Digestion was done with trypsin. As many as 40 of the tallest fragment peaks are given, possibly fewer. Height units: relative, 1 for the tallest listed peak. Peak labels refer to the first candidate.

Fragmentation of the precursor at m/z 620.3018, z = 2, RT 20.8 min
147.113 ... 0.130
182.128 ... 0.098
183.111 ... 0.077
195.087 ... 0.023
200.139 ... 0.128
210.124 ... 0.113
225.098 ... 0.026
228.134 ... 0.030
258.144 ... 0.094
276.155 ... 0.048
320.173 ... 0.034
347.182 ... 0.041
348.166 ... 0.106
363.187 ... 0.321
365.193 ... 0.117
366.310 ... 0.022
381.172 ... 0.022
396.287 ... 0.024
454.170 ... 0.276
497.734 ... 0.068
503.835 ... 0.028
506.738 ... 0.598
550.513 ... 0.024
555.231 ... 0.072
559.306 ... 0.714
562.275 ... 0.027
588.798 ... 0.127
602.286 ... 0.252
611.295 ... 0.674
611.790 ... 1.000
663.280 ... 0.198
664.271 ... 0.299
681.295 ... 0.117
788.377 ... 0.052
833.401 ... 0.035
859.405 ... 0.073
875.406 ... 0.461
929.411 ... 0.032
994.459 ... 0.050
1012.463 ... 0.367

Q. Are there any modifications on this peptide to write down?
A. The answer is no.

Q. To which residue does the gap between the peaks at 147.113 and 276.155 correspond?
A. The separation is 129.042, consistent with glutamate (E) at residue mass 129.043.

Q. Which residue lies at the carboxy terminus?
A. K, that is, lysine.

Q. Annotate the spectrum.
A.
- y1, 147.113
- a2, 200.139
- b2-H2O, 210.124
- internal HS, 225.098
- b2, 228.134
- y2-H2O, 258.144
- y2, 276.155
- b3-H2O, 347.182
- b3-NH3, 348.166
- y3, 363.187
- b3, 365.193
- internal HSND, 454.170
- y9-H2O²⁺, 497.734
- y9²⁺, 506.738
- y5, 559.306
- parent-H2O²⁺, 611.295
- parent-NH3²⁺, 611.790
- b6-H2O, 663.280
- b6-NH3, 664.271
- b6, 681.295
- y7, 788.377
- b8-H2O, 859.405
- y8, 875.406
- y9-H2O, 994.459
- y9, 1012.463

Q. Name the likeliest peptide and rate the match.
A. QVHSNDPVSEK (99%)

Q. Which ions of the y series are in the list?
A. y1, y2, y3, y5, y7, y8 and y9.